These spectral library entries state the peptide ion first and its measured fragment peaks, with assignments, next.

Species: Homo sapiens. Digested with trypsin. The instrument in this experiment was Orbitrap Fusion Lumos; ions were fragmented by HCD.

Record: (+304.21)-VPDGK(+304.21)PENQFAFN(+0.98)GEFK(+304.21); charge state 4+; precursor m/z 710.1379
120.081, 42% = imm. F;
136.075, 3%;
173.055, 3% = int(DG);
178.404, 18%;
178.410, 61%;
181.097, 6%;
191.117, 4% = int(FA-CO);
219.112, 3% = int(FA);
227.102, 8% = int(PE);
230.170, 6%;
231.112, 5%;
233.179, 3%;
243.108, 5% = int(NQ);
274.103, 3%;
299.697, 3% = y2++;
302.098, 7% = int(N(+0.98)GE);
305.214, 11% = whole tag;
323.224, 5%;
341.145, 10% = int(PEN);
358.172, 6%;
371.155, 4%;
376.287, 10% = a1;
388.288, 6%;
403.161, 3%;
404.283, 50% = b1;
421.172, 3%;
449.166, 5% = int(FN(+0.98)GE);
451.320, 49% = y1;
452.177, 6%;
469.203, 10% = int(PENQ);
482.756, 4%;
490.330, 4% = int(GK(+304.21));
515.945, 3%;
517.366, 11%;
519.294, 3%;
519.628, 5%;
523.777, 10% = y6++;
525.299, 12%;
525.633, 21%;
533.325, 4%;
539.349, 8%;
544.341, 11% = b5-H2O++;
552.846, 3%;
553.346, 100% = b5++;
569.315, 3%;
571.250, 3%;
574.656, 7%;
580.362, 4%;
598.388, 38% = y2;
616.362, 10% = b3;
630.450, 5%;
656.909, 4%;
666.394, 13% = b7++;
687.309, 3% = int(PENQFA);
696.388, 9%;
699.471, 5%;
702.411, 9% = int(PDGK(+304.21));
717.483, 6%;
723.416, 11% = b8++;
727.431, 9% = y3;
731.928, 3%;
767.427, 9% = y4-NH3;
770.508, 3%;
772.914, 3%;
773.415, 4%;
773.948, 5%;
779.895, 3%;
784.452, 13% = y4;
787.446, 14% = b9++;
787.946, 28%;
788.520, 6%;
791.411, 5%;
808.930, 3%;
823.413, 5%;
847.485, 5%;
847.956, 8%;
853.470, 3%;
860.979, 9% = b10++;
861.480, 12% = b10++ iso1;
879.954, 9%;
881.468, 7% = y5-H2O;
888.483, 3%;
896.497, 9% = b11++;
896.999, 18% = b11++ iso1;
899.479, 30% = y5;
945.551, 3%;
945.984, 3%;
951.570, 2%;
994.507, 3%;
1028.538, 4% = y6-H2O;
1046.547, 16% = y6;
1117.584, 4% = y7;
1118.590, 7%;
1258.693, 4%;
1263.708, 3%;
1366.737, 3%;
1388.706, 3%;
1389.715, 3%;
1821.920, 4%;
1886.014, 4%
Chance of being right: 99%

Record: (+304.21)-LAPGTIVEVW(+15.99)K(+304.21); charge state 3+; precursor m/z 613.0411
110.071, 1%;
120.081, 2%;
136.076, 1%;
175.086, 5%;
178.409, 36%;
183.113, 3%;
185.071, 1%;
185.165, 4% = int(IV-CO);
187.144, 1%;
199.788, 1%;
201.123, 9% = int(VE-CO);
203.081, 2%;
210.123, 1%;
211.108, 1% = int(VE-H2O);
213.159, 4% = int(IV);
228.134, 4%;
229.118, 17% = int(VE);
230.170, 7%;
232.177, 2%;
233.180, 3%;
238.118, 13% = int(PGT-H2O);
256.129, 6% = int(PGT);
285.123, 1%;
293.698, 1%;
302.150, 1% = int(VW(+15.99));
305.214, 10% = whole tag;
309.156, 1%;
317.694, 2%;
318.196, 79%;
322.209, 2%;
323.207, 2%;
327.201, 3% = y2++;
341.218, 2%;
342.202, 2% = int(IVE);
349.730, 7%;
351.203, 1%;
358.735, 4%;
363.727, 17%;
367.729, 1%;
369.213, 2% = int(PGTI);
372.732, 16%;
376.736, 1% = y3++;
388.288, 4%;
390.304, 4% = a1;
406.272, 10%;
407.763, 1%;
415.276, 3%;
418.299, 24% = b1;
419.768, 2%;
420.269, 26%;
429.274, 8%;
440.287, 1%;
450.317, 3%;
451.320, 46% = y1;
457.221, 2%;
461.341, 2% = a2;
463.241, 1%;
468.281, 1% = int(PGTIV);
474.248, 1%;
475.249, 1%;
476.250, 2%;
478.258, 2%;
478.809, 3%;
480.265, 2%;
488.333, 1%;
489.336, 77% = b2;
506.327, 1%;
552.368, 2%;
579.313, 2%;
597.324, 3% = int(PGTIVE);
624.367, 1%;
634.382, 2%;
635.384, 100% = y2-H2O;
643.410, 14% = b4;
653.395, 28% = y2;
700.431, 7%;
700.470, 1%;
716.463, 4% = a5;
725.444, 2%;
726.447, 52% = b5-H2O;
734.452, 3% = y3-H2O;
743.458, 3%;
744.458, 86% = b5;
752.463, 18% = y3;
809.453, 1%;
813.515, 3%;
829.547, 6% = a6;
839.531, 7% = b6-H2O;
857.542, 49% = b6;
863.494, 5% = y4-H2O;
881.505, 15% = y4;
929.702, 1%;
956.611, 10% = b7;
960.405, 1%;
980.573, 6% = y5;
1057.659, 2% = a8;
1085.652, 15% = b8;
1184.720, 3% = b9;
1185.724, 3% = b9 iso1;
1822.313, 2%
Chance of being right: 90%

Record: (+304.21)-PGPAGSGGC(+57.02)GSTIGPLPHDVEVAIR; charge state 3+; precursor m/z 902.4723
144.745, 3%;
149.489, 3%;
149.494, 3%;
149.499, 3%;
149.504, 4%;
149.514, 6%;
149.519, 7%;
149.524, 10%;
149.529, 12%;
149.534, 10%;
149.539, 28%;
149.545, 33%;
149.550, 16%;
149.555, 11%;
149.560, 13%;
149.565, 7%;
149.570, 7%;
149.575, 4%;
149.580, 4%;
149.585, 4%;
149.595, 4%;
155.082, 5% = int(GP);
175.119, 11% = y1;
178.406, 13%;
183.149, 6%;
230.170, 3%;
235.119, 9% = int(PH);
268.166, 3% = int(IGP);
305.215, 6% = whole tag;
342.704, 4%;
359.241, 6% = y3;
377.215, 3%;
386.220, 4%;
405.726, 10%;
442.750, 3%;
443.242, 10%;
451.755, 7%;
458.309, 9% = y4;
459.290, 14% = b2;
469.757, 16% = y8++;
474.749, 8%;
477.753, 4%;
497.258, 4%;
506.263, 8%;
518.283, 52% = y9++;
523.257, 4%;
551.768, 4%;
577.274, 3%;
586.279, 3%;
587.352, 7% = y5;
599.384, 4% = a4;
623.352, 7% = y11++;
627.380, 29% = b4;
627.798, 4%;
636.803, 9%;
651.863, 22% = y12++;
670.342, 4%;
684.401, 15% = b5;
686.420, 23% = y6;
708.405, 5% = y13++;
720.134, 4%;
758.928, 4% = y14++;
771.433, 17% = b6;
801.447, 25% = y7;
828.455, 13% = b7;
831.534, 4%;
871.003, 3%;
885.476, 20% = b8;
896.469, 4% = precursor-H2O+++;
938.506, 13% = y8;
1010.498, 4% = b19++;
1018.531, 3% = y9-NH3;
1035.558, 100% = y9;
1045.506, 14% = b9;
1102.527, 13% = b10;
1124.559, 6% = b21++;
1128.605, 4%;
1148.643, 8% = y10;
1161.563, 3% = a11;
1171.550, 5% = b11-H2O;
1189.560, 11% = b11;
1201.100, 3%;
1245.695, 51% = y11;
1246.584, 4%;
1262.613, 5% = a12;
1272.600, 17% = b12-H2O;
1273.136, 8%;
1273.621, 7%;
1285.694, 4% = y12-NH3;
1290.607, 19% = b12;
1302.716, 96% = y12;
1375.696, 5% = a13;
1385.680, 5% = b13-H2O;
1403.690, 15% = b13;
1415.800, 17% = y13;
1460.712, 17% = b14;
1516.847, 7% = y14;
1642.856, 3% = a16;
1660.899, 5% = y16;
1670.848, 7% = b16
Chance of being right: 99%

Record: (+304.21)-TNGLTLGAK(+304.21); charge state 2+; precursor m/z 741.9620
110.071, 2%;
136.071, 4%;
136.075, 2%;
137.068, 3%;
156.077, 2%;
173.149, 2%;
178.408, 100%;
178.414, 3%;
179.169, 2%;
199.788, 2%;
212.103, 2%;
230.170, 20%;
232.177, 5%;
233.180, 9%;
305.214, 15% = whole tag;
323.225, 9%;
350.234, 2%;
362.236, 2%;
376.252, 2%;
377.255, 3%;
388.288, 5%;
392.247, 3%;
406.262, 11% = b1;
418.300, 2%;
451.320, 33% = y1;
491.314, 3%;
520.305, 8% = b2;
522.357, 10% = y2;
549.331, 2% = a3;
564.406, 2%;
577.327, 10% = b3;
579.379, 39% = y3;
585.855, 2%;
589.857, 2%;
599.851, 4%;
656.411, 2%;
657.883, 5%;
662.416, 12% = a4;
678.445, 4%;
690.410, 21% = b4;
692.462, 15% = y4;
698.400, 3%;
698.898, 4%;
708.934, 15%;
709.937, 17%;
711.422, 3%;
719.946, 4%;
727.916, 2%;
728.372, 2%;
728.420, 5%;
732.955, 12% = precursor-H2O++;
733.450, 12% = precursor-NH3++;
747.430, 3%;
750.489, 2%;
763.461, 3% = a5;
773.446, 5% = b5-H2O;
775.499, 5% = y5-H2O;
791.458, 21% = b5;
793.510, 26% = y5;
803.492, 3%;
804.498, 3%;
876.542, 2% = a6;
886.531, 8% = b6-H2O;
903.567, 2%;
904.542, 21% = b6;
906.596, 3% = y6;
929.636, 3%;
933.924, 2%;
961.563, 15% = b7;
963.614, 11% = y7;
1004.606, 2% = a8;
1015.573, 2% = b8-NH3;
1023.578, 2%;
1032.602, 14% = b8;
1050.608, 3%;
1077.657, 10% = y8;
1107.609, 2%;
1160.639, 2%;
1178.709, 7%;
1250.742, 3%;
1253.750, 10%;
1255.724, 2%;
1256.731, 3%;
1257.729, 3%;
1258.729, 4%;
1259.730, 4%;
1260.739, 5%;
1261.738, 7%;
1303.767, 5%;
1304.759, 9%;
1307.770, 3%;
1308.771, 6%;
1310.776, 7%;
1320.787, 16%;
1321.779, 43%;
1322.777, 48%;
1325.788, 30%;
1326.791, 35%;
1327.794, 51%;
1352.770, 2%
Chance of being right: 99%

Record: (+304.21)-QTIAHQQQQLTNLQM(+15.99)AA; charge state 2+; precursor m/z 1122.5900
115.355, 2%;
115.436, 2%;
115.555, 2%;
118.687, 2%;
120.241, 2%;
122.266, 2%;
122.406, 2%;
122.448, 2%;
122.510, 2%;
146.602, 2%;
146.611, 3%;
146.766, 3%;
157.593, 2%;
171.728, 2%;
178.404, 35%;
178.411, 100%;
199.789, 6%;
209.577, 2%;
225.725, 3%;
230.406, 3%;
243.279, 3%;
245.829, 2%;
267.771, 3%;
277.842, 3%;
308.126, 5% = y3;
330.113, 4%;
339.289, 3%;
390.789, 3%;
405.361, 3%;
408.548, 3%;
489.588, 3%;
534.321, 5% = b2;
544.703, 3%;
556.312, 6%;
608.086, 3%;
620.342, 6% = b8++;
647.405, 5% = b3;
675.857, 3% = b9-NH3++;
684.371, 10% = b9++;
718.441, 10% = b4;
740.913, 10% = b10++;
782.432, 9% = b11-H2O++;
839.954, 6%;
848.458, 11% = b12++;
855.500, 9% = b5;
905.000, 11% = b13++;
929.733, 4%;
969.028, 4% = b14++;
983.562, 10% = b6;
1111.620, 5% = b7;
1239.676, 5% = b8;
1334.901, 3%;
1367.736, 8% = b9;
1461.108, 4%;
1480.818, 6% = b10;
1695.903, 4% = b12;
1822.367, 10%
Chance of being right: 99%